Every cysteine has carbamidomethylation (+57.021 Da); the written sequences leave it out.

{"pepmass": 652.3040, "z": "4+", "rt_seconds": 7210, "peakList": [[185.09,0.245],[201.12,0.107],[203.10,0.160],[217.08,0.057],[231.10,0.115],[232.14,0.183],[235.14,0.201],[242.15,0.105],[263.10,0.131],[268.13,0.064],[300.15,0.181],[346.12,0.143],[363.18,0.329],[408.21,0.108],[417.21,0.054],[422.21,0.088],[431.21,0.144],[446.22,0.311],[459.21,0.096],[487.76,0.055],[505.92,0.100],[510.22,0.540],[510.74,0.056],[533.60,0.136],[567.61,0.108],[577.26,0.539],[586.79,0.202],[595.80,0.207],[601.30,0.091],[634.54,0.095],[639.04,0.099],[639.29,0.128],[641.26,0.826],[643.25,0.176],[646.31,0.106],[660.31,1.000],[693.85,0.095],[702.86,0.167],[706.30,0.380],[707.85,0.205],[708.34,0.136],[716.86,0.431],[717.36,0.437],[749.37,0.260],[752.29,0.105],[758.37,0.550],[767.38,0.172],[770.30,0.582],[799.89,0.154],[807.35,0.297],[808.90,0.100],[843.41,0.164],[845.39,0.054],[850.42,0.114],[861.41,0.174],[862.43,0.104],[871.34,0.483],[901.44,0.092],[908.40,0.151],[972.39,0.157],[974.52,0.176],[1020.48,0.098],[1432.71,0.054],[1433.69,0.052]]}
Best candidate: EGLLHSSHISEELTTTTEMM(ox)MGR
Conf.: 90%
Also possible: EGLLHSSHISEELTTTTEMMM(ox)GR (5%)
Formula: C106H176N30O40S3
Backbone bonds with an ion: 14 of 22
Precursor neutral mass: 2605.187 Da
Order taken from the database: E1-L3, L4-H8, S10-E11, G22-R23
Peak annotations under the best match: 185.09 (internal-TT-H2O); 201.12 (internal-IS); 203.10 (internal-TT); 217.08 (internal-SE); 231.10 (internal-TE); 232.14 (y2); 300.15 (b3); 346.12 (internal-SEE); 363.18 (y3); 422.21 (b8-H2O^2); 431.21 (b8^2); 446.22 (y4-CH4SO); 459.21 (internal-ISEE); 487.76 (b9^2); 510.22 (y4); 577.26 (y5-CH4SO); 586.79 (b11-H2O^2); 595.80 (b11^2); 641.26 (y5); 660.31 (b12^2); 706.30 (y6-CH4SO); 707.85 (b13-H2O^2); 716.86 (b13^2); 717.36 (b13^2 isotope); 752.29 (y6-H2O); 758.37 (b14-H2O^2); 767.38 (b14^2); 770.30 (y6); 807.35 (y7-CH4SO); 808.90 (b15-H2O^2); 843.41 (b8-H2O); 861.41 (b8); 871.34 (y7); 908.40 (y8-CH4SO); 972.39 (y8); 974.52 (b9); 1432.71 (b13)

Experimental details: Sample origin: Homo sapiens. Sample conditions: material: peripheral blood mononuclear cell nuclear extract; treatment: none (nuclear proteome); extract: nuclear extract, FASP digest; method: label-free, SAX fractionation; fraction: SAX pH 4. Proteins were digested with trypsin. Fragmented by HCD.